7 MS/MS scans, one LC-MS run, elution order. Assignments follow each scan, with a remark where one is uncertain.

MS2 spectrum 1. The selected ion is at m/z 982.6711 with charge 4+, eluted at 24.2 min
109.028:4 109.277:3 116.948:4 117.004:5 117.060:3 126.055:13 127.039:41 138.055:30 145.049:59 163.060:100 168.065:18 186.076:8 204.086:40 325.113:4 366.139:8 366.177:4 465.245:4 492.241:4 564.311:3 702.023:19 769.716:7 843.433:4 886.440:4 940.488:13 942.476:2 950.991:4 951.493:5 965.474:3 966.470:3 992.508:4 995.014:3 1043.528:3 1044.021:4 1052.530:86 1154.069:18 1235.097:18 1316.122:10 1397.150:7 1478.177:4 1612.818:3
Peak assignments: 138.055 HexNAc fragment, 168.065 HexNAc-2H2O, 186.076 HexNAc-H2O, 204.086 HexNAc, 366.139 HexHexNAc, 366.177 b(3), 465.245 b(4), 564.311 b(5), 702.023 Y1(3+), 769.716 Y2(3+), 950.991 Y0(2+), 951.493 Y0(2+) iso1, 1052.530 Y1(2+), 1154.069 Y2(2+), 1235.097 Y3(2+), 1316.122 Y4(2+), 1397.150 Y5(2+), 1612.818 b(14)
Best match: DIHVVHFHGQTLLDN(HexNAc2Hex10)R, 0.90
Modifications: an N-glycan of composition HexNAc2Hex10 on N15
Error: -0.5 ppm
Share of listed intensity explained: 50%
Bonds covered: 4 of 15
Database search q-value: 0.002

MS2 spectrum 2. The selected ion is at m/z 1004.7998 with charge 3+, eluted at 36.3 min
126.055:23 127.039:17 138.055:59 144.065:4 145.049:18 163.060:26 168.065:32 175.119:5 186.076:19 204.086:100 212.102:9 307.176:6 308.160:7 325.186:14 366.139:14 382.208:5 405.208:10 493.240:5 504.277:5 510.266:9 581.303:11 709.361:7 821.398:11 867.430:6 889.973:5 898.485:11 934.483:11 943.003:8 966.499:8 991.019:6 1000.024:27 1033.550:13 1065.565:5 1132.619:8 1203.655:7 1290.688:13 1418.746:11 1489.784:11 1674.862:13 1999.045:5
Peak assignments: 138.055 HexNAc fragment, 144.065 HexNAc fragment, 168.065 HexNAc-2H2O, 175.119 y(1), 186.076 HexNAc-H2O, 204.086 HexNAc, 212.102 b(2), 307.176 b(3)-H2O, 308.160 b(3)-NH3, 325.186 b(3), 366.139 HexHexNAc, 382.208 b(4), 405.208 y(3), 493.240 b(5)-NH3, 504.277 y(4), 510.266 b(5), 581.303 b(6), 709.361 b(7), 867.430 b(9), 898.485 Y0(2+), 966.499 b(10), 1000.024 Y1(2+), 1065.565 b(11), 1999.045 Y1
Best match: NPLGQAQSAVVIN(HexNAc2Hex5)VTER, 0.90
Modifications: an N-glycan of composition HexNAc2Hex5 on N13
Error: -1.4 ppm
Share of listed intensity explained: 66%
Bonds covered: 12 of 16
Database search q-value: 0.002

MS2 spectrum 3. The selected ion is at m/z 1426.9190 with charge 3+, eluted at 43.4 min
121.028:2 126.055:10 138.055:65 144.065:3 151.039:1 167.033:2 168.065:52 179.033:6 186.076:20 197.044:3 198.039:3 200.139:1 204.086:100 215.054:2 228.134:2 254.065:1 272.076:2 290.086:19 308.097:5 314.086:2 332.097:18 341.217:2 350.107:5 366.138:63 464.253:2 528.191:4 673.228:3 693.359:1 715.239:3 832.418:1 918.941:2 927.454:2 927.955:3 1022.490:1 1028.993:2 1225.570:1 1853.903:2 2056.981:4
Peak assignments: 138.055 HexNAc fragment, 144.065 HexNAc fragment, 168.065 HexNAc-2H2O, 186.076 HexNAc-H2O, 200.139 a(2), 204.086 HexNAc, 228.134 b(2), 341.217 b(3), 366.138 HexHexNAc, 464.253 y(4), 528.191 Hex2HexNAc, 693.359 y(6), 832.418 b(7), 927.454 Y0(2+), 927.955 Y0(2+) iso1, 1022.490 y(9), 1028.993 Y1(2+), 1853.903 Y0, 2056.981 Y1
Best match: NLINDYVSNQTQGM(ox)IK plus an N-glycan near 2425 Da; its composition is open, 0.90

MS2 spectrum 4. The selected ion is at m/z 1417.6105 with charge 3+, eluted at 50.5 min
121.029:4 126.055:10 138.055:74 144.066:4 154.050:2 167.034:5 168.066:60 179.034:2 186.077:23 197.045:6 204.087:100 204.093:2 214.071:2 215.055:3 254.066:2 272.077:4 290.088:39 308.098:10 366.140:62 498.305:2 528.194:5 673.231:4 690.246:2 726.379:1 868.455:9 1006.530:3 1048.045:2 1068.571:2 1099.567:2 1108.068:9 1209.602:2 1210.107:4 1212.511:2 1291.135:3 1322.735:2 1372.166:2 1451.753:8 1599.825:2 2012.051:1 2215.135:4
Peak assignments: 138.055 HexNAc fragment, 144.066 HexNAc fragment, 168.066 HexNAc-2H2O, 186.077 HexNAc-H2O, 204.087 HexNAc, 290.088 NeuGc-H2O, 308.098 NeuGc, 366.140 HexHexNAc, 498.305 y(4), 528.194 Hex2HexNAc, 726.379 y(14)(2+), 868.455 y(8), 1006.530 Y0(2+), 1068.571 y(10), 1108.068 Y1(2+), 1209.602 Y2(2+), 1210.107 Y2(2+) iso1, 1451.753 y(14), 2012.051 Y0, 2215.135 Y1
Best match: VN(HexNAc4Hex5NeuGc2)LSFPSAQSLPASDTHLK as its M+2 isotope, 0.90
Modifications: an N-glycan of composition HexNAc4Hex5NeuGc2 on N2
Share of listed intensity explained: 87%
Bonds covered: 4 of 18
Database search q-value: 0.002

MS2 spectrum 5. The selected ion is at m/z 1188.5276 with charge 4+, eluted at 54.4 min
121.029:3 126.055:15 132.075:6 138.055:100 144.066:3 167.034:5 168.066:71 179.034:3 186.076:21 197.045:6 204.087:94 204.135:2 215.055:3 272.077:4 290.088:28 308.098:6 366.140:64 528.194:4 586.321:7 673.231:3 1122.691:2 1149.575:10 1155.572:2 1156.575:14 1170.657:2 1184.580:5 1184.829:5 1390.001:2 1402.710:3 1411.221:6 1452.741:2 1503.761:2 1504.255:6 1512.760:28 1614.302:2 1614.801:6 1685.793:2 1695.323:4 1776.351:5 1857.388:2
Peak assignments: -
Best match: not identified

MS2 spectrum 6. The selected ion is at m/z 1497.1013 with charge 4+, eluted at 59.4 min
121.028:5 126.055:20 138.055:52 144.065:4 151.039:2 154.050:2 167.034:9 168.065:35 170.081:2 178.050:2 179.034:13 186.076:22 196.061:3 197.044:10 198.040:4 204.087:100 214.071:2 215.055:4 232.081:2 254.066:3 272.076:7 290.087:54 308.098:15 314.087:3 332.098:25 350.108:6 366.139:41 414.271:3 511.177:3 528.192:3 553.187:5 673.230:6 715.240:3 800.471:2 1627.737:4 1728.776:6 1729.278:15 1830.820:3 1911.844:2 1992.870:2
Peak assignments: -
Best match: unidentified

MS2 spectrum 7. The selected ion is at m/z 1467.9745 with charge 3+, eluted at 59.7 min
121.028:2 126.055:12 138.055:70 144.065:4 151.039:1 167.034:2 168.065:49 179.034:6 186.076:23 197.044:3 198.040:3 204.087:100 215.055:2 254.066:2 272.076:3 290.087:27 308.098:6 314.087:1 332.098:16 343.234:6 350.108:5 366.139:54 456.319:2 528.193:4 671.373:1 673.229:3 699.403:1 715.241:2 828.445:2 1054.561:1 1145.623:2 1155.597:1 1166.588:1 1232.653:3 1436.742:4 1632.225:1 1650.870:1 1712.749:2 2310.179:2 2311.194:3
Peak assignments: -
Best match: unidentified

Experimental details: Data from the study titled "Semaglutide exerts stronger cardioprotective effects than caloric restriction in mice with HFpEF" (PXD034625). The biological material was derived from Mus musculus. Recorded for this sample: material: blood plasma. The peptides result from digestion with trypsin. Spectra were acquired by HCD fragmentation.